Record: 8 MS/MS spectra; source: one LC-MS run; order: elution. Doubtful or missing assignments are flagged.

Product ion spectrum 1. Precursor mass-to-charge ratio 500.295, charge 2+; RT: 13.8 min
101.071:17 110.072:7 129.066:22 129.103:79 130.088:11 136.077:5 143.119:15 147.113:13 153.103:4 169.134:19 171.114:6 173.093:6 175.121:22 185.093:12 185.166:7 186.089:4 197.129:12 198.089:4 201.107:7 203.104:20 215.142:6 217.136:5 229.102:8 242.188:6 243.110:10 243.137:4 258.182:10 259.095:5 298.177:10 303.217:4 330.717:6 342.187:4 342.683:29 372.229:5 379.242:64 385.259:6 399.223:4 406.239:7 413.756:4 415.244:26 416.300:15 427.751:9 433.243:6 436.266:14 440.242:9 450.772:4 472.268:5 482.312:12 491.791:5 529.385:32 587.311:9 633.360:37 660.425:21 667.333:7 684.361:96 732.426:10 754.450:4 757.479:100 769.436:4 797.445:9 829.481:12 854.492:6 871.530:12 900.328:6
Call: unknown

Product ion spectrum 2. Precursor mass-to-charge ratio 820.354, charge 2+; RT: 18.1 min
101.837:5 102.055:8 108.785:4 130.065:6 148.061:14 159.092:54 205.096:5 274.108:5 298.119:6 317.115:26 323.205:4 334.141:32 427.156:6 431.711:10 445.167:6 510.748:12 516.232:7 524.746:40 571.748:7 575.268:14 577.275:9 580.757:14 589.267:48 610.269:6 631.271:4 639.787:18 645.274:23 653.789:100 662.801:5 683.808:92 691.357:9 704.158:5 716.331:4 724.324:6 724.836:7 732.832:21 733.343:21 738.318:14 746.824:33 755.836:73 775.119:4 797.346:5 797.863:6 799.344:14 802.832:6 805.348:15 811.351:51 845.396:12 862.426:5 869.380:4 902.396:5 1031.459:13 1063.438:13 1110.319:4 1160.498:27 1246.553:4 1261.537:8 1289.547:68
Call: SGEFRREGEEEWE
Match confidence: strong
From protein: Cyclic pyranopterin monophosphate synthase (moaC, A0A1M6ACD7)
Ion assignments:
101.837 5 ?
102.055 8 E immonium
108.785 4 ?
130.065 6 ?
148.061 14 y1
159.092 54 W immonium
205.096 5 ?
274.108 5 b3
298.119 6 ?
317.115 26 ?
323.205 4 ?
334.141 32 y2
427.156 6 ?
431.711 10 b7^2
445.167 6 ?
510.748 12 ?
516.232 7 b9-NH3^2
524.746 40 b9^2
571.748 7 ?
575.268 14 ?
577.275 9 b5
580.757 14 b10-NH3^2
589.267 48 b10^2
610.269 6 y9^2
631.271 4 ?
639.787 18 ?
645.274 23 b11-NH3^2
653.789 100 b11^2
662.801 5 ?
683.808 92 y10^2
691.357 9 ?
704.158 5 ?
716.331 4 ?
724.324 6 ?
724.836 7 ?
732.832 21 ?
733.343 21 ?
738.318 14 b12-NH3^2
746.824 33 b12^2
755.836 73 ?
775.119 4 ?
797.346 5 ?
797.863 6 ?
799.344 14 ?
802.832 6 ?
805.348 15 ?
811.351 51 parent-H2O^2
845.396 12 b7-NH3
862.426 5 b7
869.380 4 ?
902.396 5 ?
1031.459 13 b9-NH3
1063.438 13 y8
1110.319 4 ?
1160.498 27 b10-NH3
1246.553 4 ?
1261.537 8 ?
1289.547 68 b11-NH3

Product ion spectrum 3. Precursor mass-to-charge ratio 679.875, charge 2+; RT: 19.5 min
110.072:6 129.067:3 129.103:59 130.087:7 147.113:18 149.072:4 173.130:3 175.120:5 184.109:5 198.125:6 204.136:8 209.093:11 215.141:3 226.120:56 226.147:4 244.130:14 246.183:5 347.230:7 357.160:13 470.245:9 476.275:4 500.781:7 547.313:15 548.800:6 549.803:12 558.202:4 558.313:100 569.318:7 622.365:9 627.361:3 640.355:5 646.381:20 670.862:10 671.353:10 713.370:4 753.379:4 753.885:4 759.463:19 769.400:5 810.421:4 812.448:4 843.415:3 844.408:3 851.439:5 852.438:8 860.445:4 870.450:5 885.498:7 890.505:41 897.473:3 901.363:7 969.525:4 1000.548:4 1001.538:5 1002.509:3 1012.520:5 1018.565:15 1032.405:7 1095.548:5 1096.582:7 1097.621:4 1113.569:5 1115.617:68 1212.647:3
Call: GK[Acetyl]P[Oxidation]QMIVAETVK
Match confidence: moderate
Other contenders: [Acetyl]-GKPQM[Oxidation]IVAETVK - very weak
Positional isomers that this scan does not fully resolve.
From protein: Transketolase (GFC01_14715, A0A6N7IVE3)
Ion assignments (best match):
110.072 6 ?
129.067 3 ?
129.103 59 y1-H2O
130.087 7 y1-NH3
147.113 18 y1
149.072 4 ?
173.130 3 ?
175.120 5 ?
184.109 5 ?
198.125 6 ?
204.136 8 ?
209.093 11 ?
215.141 3 ?
226.120 56 ?
226.147 4 ?
244.130 14 ?
246.183 5 y2
347.230 7 y3
357.160 13 ?
470.245 9 ?
476.275 4 y4
500.781 7 y9-H2O^2
547.313 15 y5
548.800 6 ?
549.803 12 ?
558.202 4 ?
558.313 100 ?
569.318 7 ?
622.365 9 ?
627.361 3 ?
640.355 5 ?
646.381 20 y6
670.862 10 ?
671.353 10 ?
713.370 4 b6
753.379 4 ?
753.885 4 ?
759.463 19 y7
769.400 5 ?
810.421 4 ?
812.448 4 b7
843.415 3 ?
844.408 3 ?
851.439 5 ?
852.438 8 ?
860.445 4 ?
870.450 5 ?
885.498 7 ?
890.505 41 y8
897.473 3 ?
901.363 7 ?
969.525 4 ?
1000.548 4 y9-H2O
1001.538 5 y9-NH3
1002.509 3 ?
1012.520 5 b9
1018.565 15 y9
1032.405 7 ?
1095.548 5 b10-H2O
1096.582 7 ?
1097.621 4 ?
1113.569 5 b10
1115.617 68 ?
1212.647 3 b11

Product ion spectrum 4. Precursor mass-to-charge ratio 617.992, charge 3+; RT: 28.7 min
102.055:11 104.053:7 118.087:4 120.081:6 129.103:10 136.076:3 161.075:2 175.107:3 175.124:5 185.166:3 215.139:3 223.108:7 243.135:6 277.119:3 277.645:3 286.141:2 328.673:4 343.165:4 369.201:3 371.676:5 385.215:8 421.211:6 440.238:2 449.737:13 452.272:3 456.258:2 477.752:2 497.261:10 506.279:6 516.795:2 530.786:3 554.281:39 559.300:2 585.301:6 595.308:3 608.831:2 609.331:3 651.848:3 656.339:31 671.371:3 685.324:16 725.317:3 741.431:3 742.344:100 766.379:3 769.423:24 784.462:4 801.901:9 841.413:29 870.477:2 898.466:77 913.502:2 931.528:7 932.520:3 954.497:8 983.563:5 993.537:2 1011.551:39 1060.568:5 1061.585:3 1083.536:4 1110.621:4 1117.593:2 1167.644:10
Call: no peptide assigned
Several fragments fit a peptide of similar m/z: KGDKIELFEGV/2 at m/z 617.84, with y1 (118.087) | y2 (175.107) | b6 (671.371) | b7 (784.462) | b8 (931.528) | b9 (1060.568) | b10 (1117.593)

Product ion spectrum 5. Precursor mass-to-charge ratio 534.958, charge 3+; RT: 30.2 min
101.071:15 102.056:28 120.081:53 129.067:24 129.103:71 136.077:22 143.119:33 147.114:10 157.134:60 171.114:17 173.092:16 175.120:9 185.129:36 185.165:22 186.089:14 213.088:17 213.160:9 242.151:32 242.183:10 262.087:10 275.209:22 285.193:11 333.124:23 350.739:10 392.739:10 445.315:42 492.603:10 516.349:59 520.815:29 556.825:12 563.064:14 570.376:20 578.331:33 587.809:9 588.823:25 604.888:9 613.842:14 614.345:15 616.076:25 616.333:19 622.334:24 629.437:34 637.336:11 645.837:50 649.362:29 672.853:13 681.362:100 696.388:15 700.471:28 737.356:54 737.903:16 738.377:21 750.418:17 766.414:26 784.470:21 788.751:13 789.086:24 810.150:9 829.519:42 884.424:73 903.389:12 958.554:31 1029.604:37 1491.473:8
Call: unidentified

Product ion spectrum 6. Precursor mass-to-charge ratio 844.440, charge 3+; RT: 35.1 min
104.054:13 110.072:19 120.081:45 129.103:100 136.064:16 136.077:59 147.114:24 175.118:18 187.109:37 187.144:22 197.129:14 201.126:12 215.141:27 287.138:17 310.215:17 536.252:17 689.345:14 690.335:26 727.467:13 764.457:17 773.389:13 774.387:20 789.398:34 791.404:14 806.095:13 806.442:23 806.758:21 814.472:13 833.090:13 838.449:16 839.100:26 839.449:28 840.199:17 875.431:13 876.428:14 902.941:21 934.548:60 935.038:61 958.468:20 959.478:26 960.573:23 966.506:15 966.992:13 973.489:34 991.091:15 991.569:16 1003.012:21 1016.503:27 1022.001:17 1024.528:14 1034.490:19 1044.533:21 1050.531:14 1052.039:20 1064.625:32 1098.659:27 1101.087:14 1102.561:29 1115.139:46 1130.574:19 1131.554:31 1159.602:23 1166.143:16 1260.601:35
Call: LTLTGKLGEVMKESAQASYSYVR
Match confidence: strong
From protein: Lon protease (lon, A0A1M6FKV4)
Ion assignments:
104.054 13 M immonium
110.072 19 ?
120.081 45 ?
129.103 100 ?
136.064 16 ?
136.077 59 Y immonium
147.114 24 ?
175.118 18 y1
187.109 37 ?
187.144 22 a2
197.129 14 b2-H2O
201.126 12 ?
215.141 27 b2
287.138 17 internal-SAQ
310.215 17 b3-H2O
536.252 17 ?
689.345 14 ?
690.335 26 ?
727.467 13 b7
764.457 17 ?
773.389 13 ?
774.387 20 y6
789.398 34 ?
791.404 14 ?
806.095 13 ?
806.442 23 ?
806.758 21 y22^3
814.472 13 ?
833.090 13 ?
838.449 16 parent-H2O^3
839.100 26 ?
839.449 28 ?
840.199 17 ?
875.431 13 ?
876.428 14 ?
902.941 21 y16^2
934.548 60 ?
935.038 61 ?
958.468 20 ?
959.478 26 y17^2
960.573 23 ?
966.506 15 ?
966.992 13 ?
973.489 34 y8
991.091 15 ?
991.569 16 ?
1003.012 21 ?
1016.503 27 ?
1022.001 17 ?
1024.528 14 ?
1034.490 19 ?
1044.533 21 y9
1050.531 14 ?
1052.039 20 y19^2
1064.625 32 ?
1098.659 27 ?
1101.087 14 ?
1102.561 29 y20^2
1115.139 46 ?
1130.574 19 ?
1131.554 31 y10
1159.602 23 ?
1166.143 16 ?
1260.601 35 y11

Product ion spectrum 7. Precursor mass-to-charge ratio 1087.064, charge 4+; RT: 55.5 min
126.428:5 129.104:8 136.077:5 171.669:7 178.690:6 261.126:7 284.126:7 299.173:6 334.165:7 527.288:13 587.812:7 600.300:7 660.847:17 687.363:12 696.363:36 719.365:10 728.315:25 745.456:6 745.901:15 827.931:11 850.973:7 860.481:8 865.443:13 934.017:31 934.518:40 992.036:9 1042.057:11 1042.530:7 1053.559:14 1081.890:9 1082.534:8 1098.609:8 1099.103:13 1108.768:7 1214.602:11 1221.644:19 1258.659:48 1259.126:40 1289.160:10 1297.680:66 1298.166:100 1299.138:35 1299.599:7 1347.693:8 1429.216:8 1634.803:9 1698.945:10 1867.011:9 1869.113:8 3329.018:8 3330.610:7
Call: no peptide assigned

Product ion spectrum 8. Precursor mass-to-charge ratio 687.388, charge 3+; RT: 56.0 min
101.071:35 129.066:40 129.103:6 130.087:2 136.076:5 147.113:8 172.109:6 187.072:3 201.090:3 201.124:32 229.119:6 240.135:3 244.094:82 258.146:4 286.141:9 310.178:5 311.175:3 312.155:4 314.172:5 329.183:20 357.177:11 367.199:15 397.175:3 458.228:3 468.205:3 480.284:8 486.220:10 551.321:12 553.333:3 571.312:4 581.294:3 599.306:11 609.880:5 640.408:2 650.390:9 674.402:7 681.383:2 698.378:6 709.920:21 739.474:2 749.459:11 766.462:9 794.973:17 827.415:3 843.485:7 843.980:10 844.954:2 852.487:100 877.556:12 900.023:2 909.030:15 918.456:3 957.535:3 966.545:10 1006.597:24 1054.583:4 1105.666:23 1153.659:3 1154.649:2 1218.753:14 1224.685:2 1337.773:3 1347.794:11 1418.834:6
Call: no reliable match
Several fragments fit a peptide of similar m/z: GADLNGLAELVEKVVALGYK/3 at m/z 687.06, with b2 (129.066) | y1 (147.113) | b3 (244.094) | y2 (310.178) | b4 (357.177) | y3 (367.199) | y4 (480.284) | y5 (551.321) | y6 (650.390) | y7 (749.459) | y8 (877.556) | y9 (1006.597) | y10 (1105.666) | y11 (1218.753) | y12 (1347.794) | y13 (1418.834)

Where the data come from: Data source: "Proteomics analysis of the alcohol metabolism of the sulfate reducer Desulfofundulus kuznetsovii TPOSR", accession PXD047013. Origin (species): Desulfofundulus sp. TPOSR. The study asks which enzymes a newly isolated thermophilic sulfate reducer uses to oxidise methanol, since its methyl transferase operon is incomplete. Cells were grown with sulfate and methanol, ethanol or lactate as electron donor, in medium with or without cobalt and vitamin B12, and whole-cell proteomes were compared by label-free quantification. The sample: strain: TPOSR (DSM 110707); genome: GCF_011393055.1; material: cells; treatment: lactate (20 mM) as electron donor; time: mid-exponential phase. The protease used was trypsin. Recorded with HCD fragmentation (instrument: Orbitrap Exploris 480).